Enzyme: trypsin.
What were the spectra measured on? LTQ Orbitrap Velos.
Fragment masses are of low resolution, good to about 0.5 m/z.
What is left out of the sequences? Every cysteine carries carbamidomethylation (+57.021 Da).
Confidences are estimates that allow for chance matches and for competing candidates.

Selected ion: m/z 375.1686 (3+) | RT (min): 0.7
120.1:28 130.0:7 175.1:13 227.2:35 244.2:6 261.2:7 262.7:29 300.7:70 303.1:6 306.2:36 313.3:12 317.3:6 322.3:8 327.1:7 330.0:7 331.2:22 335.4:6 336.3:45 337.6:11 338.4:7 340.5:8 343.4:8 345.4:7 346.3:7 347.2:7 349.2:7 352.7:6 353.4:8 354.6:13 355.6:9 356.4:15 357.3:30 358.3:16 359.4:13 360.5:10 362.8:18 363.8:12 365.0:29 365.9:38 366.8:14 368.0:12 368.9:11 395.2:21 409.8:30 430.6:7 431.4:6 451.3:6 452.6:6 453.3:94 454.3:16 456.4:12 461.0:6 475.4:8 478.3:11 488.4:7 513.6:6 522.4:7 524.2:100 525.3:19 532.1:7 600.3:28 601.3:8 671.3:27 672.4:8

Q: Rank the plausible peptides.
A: EPEPFAYDR (probable, 90%)

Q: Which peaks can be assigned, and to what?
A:
524.2	y4
453.3	y3 or b4
300.7	b5^2
336.3	y5^2 or b6^2
227.2	b2 or b4^2
262.7	y4^2
600.3	b5
120.1	Imm-F
671.3	y5 or b6
525.3	y4+i
175.1	y1
475.4	b8^2
601.3	b5+i

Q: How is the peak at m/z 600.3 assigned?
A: The peak at m/z 600.3 belongs to b5, i.e. the first 5 residues (EPEPF), charge 1+.

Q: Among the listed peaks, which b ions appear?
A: b5 and b8.